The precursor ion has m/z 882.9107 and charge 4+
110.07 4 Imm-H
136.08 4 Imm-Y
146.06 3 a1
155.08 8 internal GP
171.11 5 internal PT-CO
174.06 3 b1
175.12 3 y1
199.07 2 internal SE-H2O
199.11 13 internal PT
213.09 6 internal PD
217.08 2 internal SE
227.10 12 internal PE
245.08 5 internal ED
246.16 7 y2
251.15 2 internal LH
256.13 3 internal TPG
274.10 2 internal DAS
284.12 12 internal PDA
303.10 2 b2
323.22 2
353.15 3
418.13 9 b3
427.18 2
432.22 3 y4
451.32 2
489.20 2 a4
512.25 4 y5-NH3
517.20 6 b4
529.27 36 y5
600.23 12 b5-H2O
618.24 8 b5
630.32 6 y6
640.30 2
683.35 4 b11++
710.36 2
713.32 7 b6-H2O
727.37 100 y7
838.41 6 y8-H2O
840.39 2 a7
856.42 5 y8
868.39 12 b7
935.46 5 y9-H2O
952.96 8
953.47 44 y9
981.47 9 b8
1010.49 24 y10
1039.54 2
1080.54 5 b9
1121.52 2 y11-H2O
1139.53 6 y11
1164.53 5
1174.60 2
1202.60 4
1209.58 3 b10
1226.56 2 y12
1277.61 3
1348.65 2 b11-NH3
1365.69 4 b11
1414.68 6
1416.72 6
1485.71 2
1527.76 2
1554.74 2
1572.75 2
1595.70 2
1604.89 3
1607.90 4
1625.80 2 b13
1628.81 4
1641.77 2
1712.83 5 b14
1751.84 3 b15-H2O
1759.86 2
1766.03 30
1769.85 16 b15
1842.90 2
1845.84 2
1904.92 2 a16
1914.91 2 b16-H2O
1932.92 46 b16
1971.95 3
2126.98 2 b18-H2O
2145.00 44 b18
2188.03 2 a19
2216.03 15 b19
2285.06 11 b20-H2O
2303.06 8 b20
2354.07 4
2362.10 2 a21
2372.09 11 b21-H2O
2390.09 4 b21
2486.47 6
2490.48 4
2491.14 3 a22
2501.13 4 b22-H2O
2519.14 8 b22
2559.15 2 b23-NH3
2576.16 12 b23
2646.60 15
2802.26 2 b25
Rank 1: [Acetyl]-MEDVTLHIVERPYSGYPDASSEGPEPTPGEAR
Confidence in the match: 0.99
Mods: acetylation on the N-terminus | Theoretical neutral mass: 3527.6151 Da | Mass error: -0.4 ppm | Share of listed intensity explained: 82% | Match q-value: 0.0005 | From protein: Caveolae-associated protein 1 (Cavin1, P85125) | Residues the ladder does not order: L6-H7, P12-Y13, P17-D18, G29-E30

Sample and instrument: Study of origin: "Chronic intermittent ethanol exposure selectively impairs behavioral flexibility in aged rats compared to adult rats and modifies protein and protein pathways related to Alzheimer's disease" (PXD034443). Species of origin: Rattus norvegicus. Recorded for this sample: material: hippocampus; time: aged (70 weeks old at start); tmt mix: ethanol gavage and water gavage rats; fraction: 5. The protease used was trypsin. The mass spectrometer used for acquisition was Q Exactive HF.